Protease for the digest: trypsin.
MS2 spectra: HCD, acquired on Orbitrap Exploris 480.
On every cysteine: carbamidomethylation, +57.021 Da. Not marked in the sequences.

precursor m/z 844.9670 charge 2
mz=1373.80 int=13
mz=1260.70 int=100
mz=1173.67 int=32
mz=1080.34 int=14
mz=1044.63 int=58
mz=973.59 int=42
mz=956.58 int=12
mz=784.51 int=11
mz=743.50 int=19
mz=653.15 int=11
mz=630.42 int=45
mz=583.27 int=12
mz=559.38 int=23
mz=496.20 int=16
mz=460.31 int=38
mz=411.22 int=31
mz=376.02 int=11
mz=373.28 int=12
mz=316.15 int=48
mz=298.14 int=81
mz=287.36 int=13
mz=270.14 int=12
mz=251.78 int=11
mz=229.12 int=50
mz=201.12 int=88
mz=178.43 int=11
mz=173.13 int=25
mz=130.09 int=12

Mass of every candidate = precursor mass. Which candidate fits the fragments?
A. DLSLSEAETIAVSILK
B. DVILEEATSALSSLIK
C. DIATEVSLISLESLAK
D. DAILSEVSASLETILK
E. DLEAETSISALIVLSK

Best fit: A

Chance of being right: 0.99
Peaks accounted for:
* 373.28 = y3 +ILK
* 460.31 = y4 +S
* 559.38 = y5 +V
* 630.42 = y6 +A
* 743.50 = y7 +I
* 973.59 = y9 +ET
* 1044.63 = y10 +A
* 1173.67 = y11 +E
* 1260.70 = y12 +S
* 1373.80 = y13 +L
* 229.12 = b2 +DL
* 316.15 = b3 +S
* 130.09 = y1-NH3
* 298.14 = b3-H2O
* 411.22 = b4-H2O
* 201.12 = a2